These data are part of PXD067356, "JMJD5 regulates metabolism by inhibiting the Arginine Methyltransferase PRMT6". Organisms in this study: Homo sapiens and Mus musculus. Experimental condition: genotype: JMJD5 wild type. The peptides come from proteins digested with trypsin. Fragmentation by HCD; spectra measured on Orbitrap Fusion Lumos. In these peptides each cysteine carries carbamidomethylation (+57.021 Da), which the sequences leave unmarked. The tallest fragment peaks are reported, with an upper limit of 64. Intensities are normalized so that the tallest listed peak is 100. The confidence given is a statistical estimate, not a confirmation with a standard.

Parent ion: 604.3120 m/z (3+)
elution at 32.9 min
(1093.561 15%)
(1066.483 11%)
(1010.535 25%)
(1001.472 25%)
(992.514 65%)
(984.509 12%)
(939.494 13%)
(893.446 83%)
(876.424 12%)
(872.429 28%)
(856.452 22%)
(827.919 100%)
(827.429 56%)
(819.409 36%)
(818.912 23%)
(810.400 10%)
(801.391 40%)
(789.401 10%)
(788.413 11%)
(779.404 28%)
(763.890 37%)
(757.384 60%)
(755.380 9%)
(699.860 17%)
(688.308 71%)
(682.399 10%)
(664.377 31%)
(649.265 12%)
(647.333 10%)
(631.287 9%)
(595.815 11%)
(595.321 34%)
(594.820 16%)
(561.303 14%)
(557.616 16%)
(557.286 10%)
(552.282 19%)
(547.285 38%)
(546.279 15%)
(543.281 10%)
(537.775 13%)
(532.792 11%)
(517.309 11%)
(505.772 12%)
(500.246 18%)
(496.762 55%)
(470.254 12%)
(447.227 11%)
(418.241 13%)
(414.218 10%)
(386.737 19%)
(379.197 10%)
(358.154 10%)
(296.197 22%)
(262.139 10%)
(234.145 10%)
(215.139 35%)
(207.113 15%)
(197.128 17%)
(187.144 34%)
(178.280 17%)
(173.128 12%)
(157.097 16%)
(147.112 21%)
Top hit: GVQQRLQEALGMHESK
Estimated probability: 0.99
Theoretical neutral mass: 1809.9156 Da; Intensity explained: 42%; Bonds covered: 12 of 15; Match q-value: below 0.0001; Neutral mass: 1809.914 Da; Order not shown by the fragments: G1-V2, R5-L6, H13-E14
Fragment assignments: 147.112 is y1 | 234.145 is y2 | 500.246 is y4 | 631.287 is y5 | 688.308 is y6 | 801.391 is y7 | 872.429 is y8 | 1001.472 is y9 | 699.860 is y12^2 | 763.890 is y13^2 | 827.919 is y14^2 | 552.282 is y14^3 | 157.097 is b2 | 682.399 is b6 | 939.494 is b8 | 470.254 is b8^2 | 1010.535 is b9 | 505.772 is b9^2 | 789.401 is b14^2 | 755.380 is y13-NH3^2 | 818.912 is y14-H2O^2 | 819.409 is y14-NH3^2 | 496.762 is b9-H2O^2 | 647.333 is b12-H2O^2